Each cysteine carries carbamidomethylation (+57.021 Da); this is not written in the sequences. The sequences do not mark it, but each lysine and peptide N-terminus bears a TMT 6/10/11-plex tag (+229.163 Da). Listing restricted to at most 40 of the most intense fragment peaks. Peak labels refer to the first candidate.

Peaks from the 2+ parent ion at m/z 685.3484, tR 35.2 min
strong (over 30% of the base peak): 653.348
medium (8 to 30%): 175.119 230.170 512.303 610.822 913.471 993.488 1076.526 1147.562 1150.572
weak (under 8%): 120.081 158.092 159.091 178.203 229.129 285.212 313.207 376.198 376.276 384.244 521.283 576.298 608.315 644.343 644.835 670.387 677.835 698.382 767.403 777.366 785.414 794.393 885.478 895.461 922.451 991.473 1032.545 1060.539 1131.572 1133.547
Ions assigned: 175.119 is y1 +R; 521.283 is y4 +QFA; 608.315 is y5 +S; 794.393 is y6 +W; 922.451 is y7 +Q; 993.488 is y8 +A; 576.298 is b3 +M(+15.99)AQ; 158.092 is y1-NH3; 229.129 is y2-NH3; 376.198 is y3-NH3; 777.366 is y6-NH3; 384.244 is b2-CH4SO; 512.303 is b3-CH4SO; 698.382 is b4-CH4SO; 785.414 is b5-CH4SO; 913.471 is b6-CH4SO; 1060.539 is b7-CH4SO; 1131.572 is b8-CH4SO; 653.348 is precursor-CH4SO(2+); 120.081 is imm. F; 159.091 is imm. W; 230.170 is cleaved tag
Candidate peptides: {"M(+15.99)AQWSQFAR": "99%"}
Modifications: oxidation on M1 | Calculated mass: 1368.6811 Da | Precursor mass error: +0.8 ppm | Bond coverage: 6 of 8 | Observed mass: 1368.682 Da | Residues the ladder does not order: Q6-A8

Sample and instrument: Taxon: Mus musculus. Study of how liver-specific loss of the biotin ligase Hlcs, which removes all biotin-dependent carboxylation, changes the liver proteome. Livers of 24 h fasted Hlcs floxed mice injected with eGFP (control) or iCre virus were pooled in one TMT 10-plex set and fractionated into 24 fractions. Experimental condition: run type: fraction series; material: liver; genotype: Hlcs floxed; time: 24 h fasted; tmt mix: eGFP-injected control and iCre-injected Hlcs liver knockout; fraction: 2. The peptides result from digestion with trypsin. Mass spectrometer: Orbitrap Fusion Lumos. Fragmentation method: HCD.